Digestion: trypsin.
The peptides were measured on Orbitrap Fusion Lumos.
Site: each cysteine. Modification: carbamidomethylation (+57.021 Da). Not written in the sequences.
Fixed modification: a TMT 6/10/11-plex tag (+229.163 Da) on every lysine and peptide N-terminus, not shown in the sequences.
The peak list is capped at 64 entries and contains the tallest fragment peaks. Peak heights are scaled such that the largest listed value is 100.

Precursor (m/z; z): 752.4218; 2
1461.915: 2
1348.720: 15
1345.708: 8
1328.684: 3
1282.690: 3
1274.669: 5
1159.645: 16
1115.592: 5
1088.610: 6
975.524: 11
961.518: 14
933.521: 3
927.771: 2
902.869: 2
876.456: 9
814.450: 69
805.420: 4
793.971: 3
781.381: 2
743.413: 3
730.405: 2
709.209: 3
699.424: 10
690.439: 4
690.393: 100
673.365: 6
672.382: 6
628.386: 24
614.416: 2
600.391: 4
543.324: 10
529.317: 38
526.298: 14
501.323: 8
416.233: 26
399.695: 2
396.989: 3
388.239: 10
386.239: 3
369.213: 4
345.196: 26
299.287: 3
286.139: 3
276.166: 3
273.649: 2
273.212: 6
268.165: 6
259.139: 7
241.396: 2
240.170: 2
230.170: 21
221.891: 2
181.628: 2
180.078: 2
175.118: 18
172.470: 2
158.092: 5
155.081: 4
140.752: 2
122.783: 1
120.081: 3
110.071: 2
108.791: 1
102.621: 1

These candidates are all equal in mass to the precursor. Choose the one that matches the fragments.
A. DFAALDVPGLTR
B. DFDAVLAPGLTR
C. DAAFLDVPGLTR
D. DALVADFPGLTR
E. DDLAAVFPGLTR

D (DALVADFPGLTR).

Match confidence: 0.99
Labelled peaks:
120.081,imm. F
155.081,PG internal
158.092,y1-NH3
175.118,y1
230.170,cleaved tag
259.139,y2-NH3
268.165,PGL internal
276.166,y2
286.139,VAD internal
345.196,b1
369.213,PGLT internal
388.239,a2
416.233,b2
501.323,a3
526.298,y5-NH3
529.317,b3
543.324,y5
600.391,a4
628.386,b4
672.382,y6-H2O
673.365,y6-NH3
690.393,y6
699.424,b5
743.413,precursor-H2O²⁺
805.420,y7
814.450,b6
876.456,y8
933.521,a7
961.518,b7
975.524,y9
1088.610,y10
1115.592,b9
1159.645,y11